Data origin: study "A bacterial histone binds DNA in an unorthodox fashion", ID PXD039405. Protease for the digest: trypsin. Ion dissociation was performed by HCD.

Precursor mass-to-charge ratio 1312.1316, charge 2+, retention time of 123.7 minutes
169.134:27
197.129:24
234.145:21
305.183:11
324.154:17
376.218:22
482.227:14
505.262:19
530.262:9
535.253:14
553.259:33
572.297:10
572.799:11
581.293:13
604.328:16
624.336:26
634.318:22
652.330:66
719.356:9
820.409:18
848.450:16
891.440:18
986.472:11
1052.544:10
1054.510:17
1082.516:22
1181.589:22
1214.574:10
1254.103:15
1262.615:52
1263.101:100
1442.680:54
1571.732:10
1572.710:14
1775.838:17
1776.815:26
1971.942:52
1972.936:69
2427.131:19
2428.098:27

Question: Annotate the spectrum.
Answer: 169.134 a2; 197.129 b2; 234.145 y2; 305.183 y3; 324.154 internal-PPE; 376.218 y4; 482.227 internal-PPEGT; 505.262 y5; 530.262 internal-PVGFE; 553.259 internal-PPEGTA; 581.293 b6; 604.328 y6; 624.336 a7; 634.318 b7-H2O; 652.330 b7; 719.356 y7; 820.409 y8; 848.450 b9; 891.440 y9; 986.472 y18^2; 1052.544 b11; 1054.510 y10; 1181.589 b12; 1254.103 y24-NH3^2; 1262.615 y24^2; 1442.680 y13; 1571.732 y14; 1775.838 y16; 1971.942 y18; 1972.936 y18 iso1; 2427.131 y23

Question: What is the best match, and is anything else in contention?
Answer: VPPEGTAPVGFEPYQYATDVEAASK
Estimated probability: 99%
Lower-ranked matches: -

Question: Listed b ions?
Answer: b2, b6, b7, b9, b11 and b12.

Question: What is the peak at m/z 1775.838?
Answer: The signal at m/z 1775.838 is annotated y16: the last 16 residues (GFEPYQYATDVEAASK), charge 1+.

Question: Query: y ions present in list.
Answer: y2, y3, y4, y5, y6, y7, y8, y9, y10, y13, y14, y16, y18, y23 and y24.